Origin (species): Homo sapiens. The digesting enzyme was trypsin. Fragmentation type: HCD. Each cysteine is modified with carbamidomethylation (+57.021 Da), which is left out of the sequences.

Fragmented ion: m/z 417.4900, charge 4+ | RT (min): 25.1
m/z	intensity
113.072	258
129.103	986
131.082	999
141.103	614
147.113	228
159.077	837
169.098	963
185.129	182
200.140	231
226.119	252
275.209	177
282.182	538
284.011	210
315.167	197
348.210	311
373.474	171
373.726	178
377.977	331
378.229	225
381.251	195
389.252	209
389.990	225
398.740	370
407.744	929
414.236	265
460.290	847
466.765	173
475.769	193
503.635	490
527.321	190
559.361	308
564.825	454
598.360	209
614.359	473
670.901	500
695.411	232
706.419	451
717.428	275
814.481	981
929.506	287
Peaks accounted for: y1+ (147.113), y2+ (275.209), y3+ (389.252), y4+ (460.290), y5+ (559.361), y7+ (717.428), y8+ (814.481), y8++ (407.744), y9+ (929.506), y11++ (564.825), y12++ (614.359), y13++ (670.901), y14++ (706.419), y15+++ (503.635), y15++++ (377.977), b2+ (159.077), b10++ (475.769), y1-H2O+ (129.103), y8-H2O++ (398.740), b10-H2O++ (466.765), a2+ (131.082), internal-PA-CO (141.103), internal-PA (169.098), internal-AL (185.129), internal-AK (200.140), internal-PAL (282.182), internal-AKD (315.167), internal-PALV (381.251), internal-VAKD (414.236), y15++++ isotope (378.229)
Sequence: ASPALVAKDPGTVANKK, probability 90%
PTMs: none | Chemical formula: C73H127N21O23 | Calculated monoisotopic mass: 1665.9414 Da | Error: -6.3 ppm | Matched intensity: 86% | Precursor neutral mass: 1665.931 Da | Order not shown by the fragments: A1-S2, A7-K8, G11-T12